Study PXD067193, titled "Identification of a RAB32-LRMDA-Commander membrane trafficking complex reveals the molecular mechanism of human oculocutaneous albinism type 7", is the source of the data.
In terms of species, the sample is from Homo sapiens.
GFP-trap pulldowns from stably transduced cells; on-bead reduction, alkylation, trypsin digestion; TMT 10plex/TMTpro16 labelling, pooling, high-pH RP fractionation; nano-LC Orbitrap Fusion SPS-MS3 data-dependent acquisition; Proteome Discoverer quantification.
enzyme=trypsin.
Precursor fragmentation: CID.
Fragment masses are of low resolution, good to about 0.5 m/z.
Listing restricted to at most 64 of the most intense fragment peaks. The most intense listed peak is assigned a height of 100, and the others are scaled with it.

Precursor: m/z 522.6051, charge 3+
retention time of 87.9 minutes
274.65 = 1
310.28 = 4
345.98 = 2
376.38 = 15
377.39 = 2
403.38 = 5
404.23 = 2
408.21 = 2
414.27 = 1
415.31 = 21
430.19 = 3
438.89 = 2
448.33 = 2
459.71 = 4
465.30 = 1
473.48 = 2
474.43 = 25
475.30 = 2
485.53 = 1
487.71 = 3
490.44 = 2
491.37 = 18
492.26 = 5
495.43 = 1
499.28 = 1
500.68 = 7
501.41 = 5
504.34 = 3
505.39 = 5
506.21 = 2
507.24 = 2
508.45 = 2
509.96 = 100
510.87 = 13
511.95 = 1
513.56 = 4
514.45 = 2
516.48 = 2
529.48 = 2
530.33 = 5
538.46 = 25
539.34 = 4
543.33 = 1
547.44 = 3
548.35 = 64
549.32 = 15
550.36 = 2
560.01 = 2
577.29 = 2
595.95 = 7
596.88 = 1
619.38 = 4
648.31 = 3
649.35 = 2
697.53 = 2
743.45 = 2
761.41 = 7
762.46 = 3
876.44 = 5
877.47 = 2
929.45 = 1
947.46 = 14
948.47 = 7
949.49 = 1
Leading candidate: TAFQEALDAAGDK[TMT6plex]
Confidence in the match: high, 99%
Modifications: a TMT 6/10/11-plex tag on K13; Elemental formula: C65[13C]4H109N16[15N]O24; Calculated monoisotopic mass: 1564.7936 Da; Precursor mass error: -0.1 ppm; Protein's organism: Homo sapiens; Order not fixed by the main ion series: T1-A6
Ions assigned: 376.38 -> y1, 491.37 -> y2, 548.35 -> y3, 619.38 -> y4, 403.38 -> y6++, 459.71 -> y7++, 648.31 -> b6, 761.41 -> b7, 876.44 -> b8, 947.46 -> b9, 474.43 -> b9++, 509.96 -> b10++, 538.46 -> b11++, 595.95 -> b12++, 530.33 -> y3-H2O, 377.39 -> y1 isotope, 492.26 -> y2 isotope, 649.35 -> b6 isotope, 762.46 -> b7 isotope, 877.47 -> b8 isotope, 948.47 -> b9 isotope